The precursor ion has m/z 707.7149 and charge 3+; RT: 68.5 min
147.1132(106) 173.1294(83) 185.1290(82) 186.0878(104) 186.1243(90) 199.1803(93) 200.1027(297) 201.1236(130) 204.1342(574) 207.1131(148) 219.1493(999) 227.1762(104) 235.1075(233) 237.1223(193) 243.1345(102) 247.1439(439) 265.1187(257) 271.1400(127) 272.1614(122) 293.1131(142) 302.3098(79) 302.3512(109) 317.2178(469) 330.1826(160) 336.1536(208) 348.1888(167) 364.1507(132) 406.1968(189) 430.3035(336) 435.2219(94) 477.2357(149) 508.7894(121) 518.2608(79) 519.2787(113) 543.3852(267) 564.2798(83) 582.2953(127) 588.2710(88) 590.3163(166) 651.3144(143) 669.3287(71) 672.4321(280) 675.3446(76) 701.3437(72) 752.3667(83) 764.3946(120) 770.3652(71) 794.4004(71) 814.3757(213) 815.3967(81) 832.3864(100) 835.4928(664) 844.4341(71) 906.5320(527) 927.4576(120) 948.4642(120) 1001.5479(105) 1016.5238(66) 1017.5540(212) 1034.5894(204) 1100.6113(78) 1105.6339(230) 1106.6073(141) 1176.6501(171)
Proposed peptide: FVTYAYSLAAQAYELLLGK
Posterior probability: 99%
Could also be: none close
Modified residues: none; Elemental formula: C102H153N21O28; Mass error: +1.6 ppm; Intensity explained: 83%; Bonds covered: 15 of 18; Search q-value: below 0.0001; Observed mass: 2120.123 Da; Stretches of unproven order: F1-V2, Y4-A5, Y6-S7
Explained peaks:
147.1132 y1
204.1342 y2
317.2178 y3
430.3035 y4
543.3852 y5
672.4321 y6
835.4928 y7
906.5320 y8
1034.5894 y9
1105.6339 y10
1176.6501 y11
247.1439 b2
348.1888 b3
582.2953 b5
832.3864 b7
1016.5238 b9
186.1243 y2-H2O
1017.5540 y9-NH3
508.7894 y9-H2O^2+
330.1826 b3-H2O
564.2798 b5-H2O
814.3757 b7-H2O
927.4576 b8-H2O
219.1493 a2
173.1294 int(VT-CO)
185.1290 int(LA)
199.1803 int(LL-CO)
200.1027 int(AQ)
201.1236 int(VT)
207.1131 int(YA-CO)
227.1762 int(LL)
235.1075 int(YA)
237.1223 int(TY-CO)
243.1345 int(EL)
265.1187 int(TY)
271.1400 int(AAQ)
272.1614 int(SLA)
293.1131 int(YE)
336.1536 int(TYA)
364.1507 int(AYE)
406.1968 int(YEL)
435.2219 int(VTYA)
477.2357 int(AYEL)
519.2787 int(YELL)

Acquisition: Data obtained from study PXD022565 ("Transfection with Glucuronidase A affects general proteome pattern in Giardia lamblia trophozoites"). Sample source (organism): Giardia duodenalis assemblage B. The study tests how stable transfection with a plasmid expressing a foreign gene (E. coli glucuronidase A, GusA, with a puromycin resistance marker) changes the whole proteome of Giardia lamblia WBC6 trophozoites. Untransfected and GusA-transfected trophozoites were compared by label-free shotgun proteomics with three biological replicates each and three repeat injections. Experimental condition: strain: WBC6; material: trophozoites; genotype: wild type (untransfected); medium: modified TYI-S-33. Proteins were subjected to digestion with trypsin. The instrument in this experiment was Q Exactive HF; ions were fragmented by HCD.